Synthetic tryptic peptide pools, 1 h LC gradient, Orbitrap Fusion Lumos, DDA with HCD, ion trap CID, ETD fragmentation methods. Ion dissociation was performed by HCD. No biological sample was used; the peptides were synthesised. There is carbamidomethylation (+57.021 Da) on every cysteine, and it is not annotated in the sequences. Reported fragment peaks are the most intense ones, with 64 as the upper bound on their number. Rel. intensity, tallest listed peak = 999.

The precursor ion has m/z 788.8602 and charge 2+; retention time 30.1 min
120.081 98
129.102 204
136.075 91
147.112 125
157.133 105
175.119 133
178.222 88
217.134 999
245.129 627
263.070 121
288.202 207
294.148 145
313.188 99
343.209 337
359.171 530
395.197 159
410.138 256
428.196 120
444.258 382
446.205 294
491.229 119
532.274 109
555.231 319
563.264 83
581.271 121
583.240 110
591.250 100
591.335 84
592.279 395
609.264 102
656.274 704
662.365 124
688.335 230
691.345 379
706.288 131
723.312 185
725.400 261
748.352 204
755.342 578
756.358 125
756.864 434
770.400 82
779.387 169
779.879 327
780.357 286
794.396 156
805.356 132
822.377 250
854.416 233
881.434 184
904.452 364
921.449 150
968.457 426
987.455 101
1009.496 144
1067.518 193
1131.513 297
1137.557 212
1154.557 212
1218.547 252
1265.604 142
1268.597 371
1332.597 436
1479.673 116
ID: PFNSYNVVTCTM[Oxidation]K
Match confidence: very strong, 99%
Runners-up: none close
Chemical formula: C68H105N17O22S2
Precursor error: -0.2 ppm
Matched intensity: 71%
Backbone bonds with an ion: 12 of 12
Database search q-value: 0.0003
Observed mass: 1575.706 Da
Termini: one end was not made by the enzyme
Residues whose order the peaks leave open: none
Assigned peaks:
* 147.112 = y1
* 294.148 = y2
* 395.197 = y3
* 555.231 = y4
* 656.274 = y5
* 755.342 = y6
* 854.416 = y7
* 968.457 = y8
* 1131.513 = y9
* 1218.547 = y10
* 1332.597 = y11
* 1479.673 = y12
* 245.129 = b2
* 359.171 = b3
* 446.205 = b4
* 609.264 = b5
* 723.312 = b6
* 822.377 = b7
* 921.449 = b8
* 129.102 = y1-18
* 491.229 = y4-64
* 592.279 = y5-64
* 691.345 = y6-64
* 904.452 = y8-64
* 1067.518 = y9-64
* 1154.557 = y10-64
* 1268.597 = y11-64
* 428.196 = b4-18
* 591.250 = b5-18
* 706.288 = b6-17
* 805.356 = b7-17
* 217.134 = a2
* 581.271 = a5
* 756.864 = prec-64^2+
* 780.357 = prec-17^2+
* 313.188 = internal-NVV
* 120.081 = Imm-F
* 136.075 = Imm-Y
* 756.358 = y6 M+1